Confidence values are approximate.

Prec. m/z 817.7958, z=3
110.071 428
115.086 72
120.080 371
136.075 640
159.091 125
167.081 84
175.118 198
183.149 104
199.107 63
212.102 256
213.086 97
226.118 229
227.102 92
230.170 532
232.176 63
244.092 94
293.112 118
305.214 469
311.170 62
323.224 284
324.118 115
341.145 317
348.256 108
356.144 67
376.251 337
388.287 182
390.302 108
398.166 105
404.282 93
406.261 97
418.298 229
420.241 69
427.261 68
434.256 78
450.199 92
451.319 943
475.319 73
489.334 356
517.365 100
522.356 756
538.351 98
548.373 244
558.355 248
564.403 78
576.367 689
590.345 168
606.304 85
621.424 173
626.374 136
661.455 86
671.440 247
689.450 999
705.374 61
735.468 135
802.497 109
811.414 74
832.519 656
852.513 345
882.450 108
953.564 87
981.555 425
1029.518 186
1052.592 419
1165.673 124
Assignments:
- immonium Y, 136.075
- internal-PN, 212.102
- internal-DP, 213.086
- internal-PQ, 226.118
- internal-QD, 244.092
- internal-YE, 293.112
- cleaved tag, 305.214
- internal-PNV, 311.170
- internal-PQD, 341.145
- a(1), 348.256
- b(1), 376.251
- internal-GPQD, 398.166
- y(1), 451.319
- b(2), 489.334
- y(2), 522.356
- a(3), 548.373
- b(3)-H2O, 558.355
- b(3), 576.367
- y(3), 621.424
- a(4), 661.455
- b(4)-H2O, 671.440
- b(4), 689.450
- y(4), 735.468
- y(5), 832.519
- b(5), 852.513
- a(6), 953.564
- b(6), 981.555
- b(7), 1052.592
- b(8), 1165.673
Leading candidate: (+304.21)-ALSIYEALGGPQDPNVAK(+304.21) [99%]
Elemental formula: C98[13C]14H181N23[15N]4O33 | Matched intensity: 67% | Source protein: Kinesin light chain 3 (Klc3, Q91W40) | Location: 359-376 | Organism: Mus musculus | Measured neutral mass: 2450.366 Da | Order not fixed by the main ion series: G9-D13

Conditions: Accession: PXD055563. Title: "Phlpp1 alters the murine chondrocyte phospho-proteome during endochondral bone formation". Species: Mus musculus. The sample: material: chondrocytes; extract: total protein (unenriched); fraction: 12. Proteins were subjected to digestion with trypsin. Instrument | Orbitrap Fusion Lumos.